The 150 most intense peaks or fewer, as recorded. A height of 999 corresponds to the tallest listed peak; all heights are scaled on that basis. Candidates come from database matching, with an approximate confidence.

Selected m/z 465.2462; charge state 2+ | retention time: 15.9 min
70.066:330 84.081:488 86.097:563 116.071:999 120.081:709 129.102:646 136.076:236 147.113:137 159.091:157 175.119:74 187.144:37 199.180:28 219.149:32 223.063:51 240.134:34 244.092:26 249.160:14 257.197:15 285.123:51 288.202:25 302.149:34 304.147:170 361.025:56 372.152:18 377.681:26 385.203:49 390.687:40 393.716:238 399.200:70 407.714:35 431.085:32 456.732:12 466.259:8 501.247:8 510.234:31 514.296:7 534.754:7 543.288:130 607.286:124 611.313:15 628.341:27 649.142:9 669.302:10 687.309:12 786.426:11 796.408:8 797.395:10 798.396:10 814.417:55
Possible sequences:
#1 KKQENWP (moderate)
Interpreted peaks:
| m/z | ion |
|---|---|
| 116.071 | y1 |
| 302.149 | y2 |
| 257.197 | b2 |
| 514.296 | b4 |
| 628.341 | b5 |
| 814.417 | b6 |
| 407.714 | b6++ |
| 611.313 | b5-NH3 |
| 796.408 | b6-H2O |
| 797.395 | b6-NH3 |
| 399.200 | b6-NH3++ |
| 786.426 | a6 |
| 456.732 | p-NH3++ |
| 372.152 | internal QEN |
| 70.066 | imm(P) |
| 84.081 | imm(K-NH3) |
| 159.091 | imm(W) |

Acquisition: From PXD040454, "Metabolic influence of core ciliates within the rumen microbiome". Biological source: Capra hircus. Genome-centric metaproteomics of rumen fluid from lactating cattle and goats fed a control diet or a diet supplemented with corn oil and wheat starch, to describe the metabolic niches of rumen protozoa (ciliates) relative to bacteria and their link to methane emission. This dataset holds goat rumen fluid metaproteomes. Experimental condition: material: rumen fluid. Proteins were proteolysed with trypsin. The spectra were recorded on Q Exactive HF.